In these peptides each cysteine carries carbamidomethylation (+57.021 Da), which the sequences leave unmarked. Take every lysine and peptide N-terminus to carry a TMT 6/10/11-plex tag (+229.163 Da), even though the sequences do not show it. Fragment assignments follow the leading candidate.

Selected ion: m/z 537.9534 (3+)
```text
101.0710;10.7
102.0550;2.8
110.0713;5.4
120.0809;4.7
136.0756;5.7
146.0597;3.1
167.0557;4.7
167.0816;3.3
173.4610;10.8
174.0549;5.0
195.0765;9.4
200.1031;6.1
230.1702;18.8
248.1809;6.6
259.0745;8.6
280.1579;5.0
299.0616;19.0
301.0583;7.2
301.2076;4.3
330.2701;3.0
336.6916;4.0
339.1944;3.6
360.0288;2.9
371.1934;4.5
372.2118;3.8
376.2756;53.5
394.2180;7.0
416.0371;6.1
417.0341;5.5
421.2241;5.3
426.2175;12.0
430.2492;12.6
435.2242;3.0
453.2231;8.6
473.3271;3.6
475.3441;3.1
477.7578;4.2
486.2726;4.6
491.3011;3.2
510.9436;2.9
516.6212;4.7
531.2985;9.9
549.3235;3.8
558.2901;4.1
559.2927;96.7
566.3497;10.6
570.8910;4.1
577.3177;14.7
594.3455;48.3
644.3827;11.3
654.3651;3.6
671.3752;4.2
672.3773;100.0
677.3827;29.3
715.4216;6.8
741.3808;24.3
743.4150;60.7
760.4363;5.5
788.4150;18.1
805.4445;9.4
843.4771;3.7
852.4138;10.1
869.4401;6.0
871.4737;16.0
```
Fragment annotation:
101.0710: imm Q
102.0550: imm E
200.1031: internal-AQ
230.1702: tag ion
301.2076: b(1)
339.1944: y(3)-64^2
371.1934: y(3)^2
376.2756: y(1)
430.2492: b(2)
435.2242: y(4)^2
516.6212: prec-64^3
531.2985: a(3)
559.2927: b(3)
577.3177: y(2)-17
594.3455: y(2)
644.3827: a(4)
654.3651: b(4)-18
672.3773: b(4)
677.3827: y(3)-64
715.4216: a(5)
741.3808: y(3)
743.4150: b(5)
805.4445: y(4)-64
843.4771: a(6)
852.4138: y(4)-17
869.4401: y(4)
871.4737: b(6)
Putative peptide: AEELAQM(ox)W(diox)K
Estimated confidence: probable
PTMs: oxidation on M7 and dioxidation on W8 | Formula: C65[13C]8H116N14[15N]2O22S | Error: +0.2 ppm | Explained intensity: 72% | Cleavages seen: 8 of 8 | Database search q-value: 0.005 | Precursor neutral mass: 1610.838 Da | Residues whose order the peaks leave open: none

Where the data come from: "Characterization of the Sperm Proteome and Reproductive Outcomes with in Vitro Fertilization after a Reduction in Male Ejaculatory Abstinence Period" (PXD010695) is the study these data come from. Derived from Homo sapiens. The proteins were cleaved with trypsin. Acquired on Orbitrap Fusion with HCD.